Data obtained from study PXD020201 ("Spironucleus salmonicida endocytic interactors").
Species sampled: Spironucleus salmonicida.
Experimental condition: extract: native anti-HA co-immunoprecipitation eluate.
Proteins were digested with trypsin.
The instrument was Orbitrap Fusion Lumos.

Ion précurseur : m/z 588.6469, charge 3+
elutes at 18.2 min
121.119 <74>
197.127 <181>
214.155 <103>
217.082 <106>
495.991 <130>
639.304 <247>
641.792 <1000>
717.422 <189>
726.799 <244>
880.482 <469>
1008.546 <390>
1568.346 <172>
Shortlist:
1. QLSEAQVQYNQSLKK - low, 60%
2. something unlisted - low, 40%
Peak identities: a2 214.155 | int. SE 217.082 | b6-H2O 639.304 | y6 717.422 | y7 880.482 | y8 1008.546